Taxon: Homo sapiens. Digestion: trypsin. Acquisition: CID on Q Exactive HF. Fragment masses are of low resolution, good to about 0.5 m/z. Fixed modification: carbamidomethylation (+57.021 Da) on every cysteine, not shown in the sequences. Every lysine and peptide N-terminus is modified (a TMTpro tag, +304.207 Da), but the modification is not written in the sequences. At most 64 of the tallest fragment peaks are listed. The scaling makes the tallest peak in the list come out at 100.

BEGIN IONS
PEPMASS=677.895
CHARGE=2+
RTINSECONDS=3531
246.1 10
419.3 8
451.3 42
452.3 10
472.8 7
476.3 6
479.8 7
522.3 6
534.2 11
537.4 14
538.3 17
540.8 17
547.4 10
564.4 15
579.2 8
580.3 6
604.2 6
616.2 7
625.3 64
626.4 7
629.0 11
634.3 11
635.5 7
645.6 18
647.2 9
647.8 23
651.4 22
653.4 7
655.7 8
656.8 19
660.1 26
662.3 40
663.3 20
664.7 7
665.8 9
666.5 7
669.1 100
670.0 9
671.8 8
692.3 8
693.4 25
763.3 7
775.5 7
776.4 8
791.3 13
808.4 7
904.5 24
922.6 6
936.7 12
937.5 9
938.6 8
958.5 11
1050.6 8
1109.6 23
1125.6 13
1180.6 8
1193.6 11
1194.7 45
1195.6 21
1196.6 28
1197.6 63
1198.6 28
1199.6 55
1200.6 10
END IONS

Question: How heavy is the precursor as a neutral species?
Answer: A neutral mass of 1353.775 Da follows from (m/z − 1.00728) × 2.

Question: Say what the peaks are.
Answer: 451.3 -> y1, 564.4 -> y2, 693.4 -> y3, 808.4 -> y4, 419.3 -> b1, 476.3 -> b2, 662.3 -> b4, 791.3 -> b5, 904.5 -> b6, 634.3 -> a4, 763.3 -> a5, 547.4 -> b3 or y2-NH3, 669.1 -> prec-H2O^2, 452.3 -> y1 13C, 663.3 -> b4 13C

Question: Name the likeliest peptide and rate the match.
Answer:
1. NGADEIK [confident]

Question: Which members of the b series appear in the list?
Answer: b1, b2, b4, b5 and b6.

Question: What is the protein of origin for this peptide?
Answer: Serine/threonine-protein kinase LATS1 (LATS1, O95835), residues 999 to 1005.

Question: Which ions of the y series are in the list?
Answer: y1, y2, y3 and y4.

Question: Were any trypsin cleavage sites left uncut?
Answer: No missed cleavages.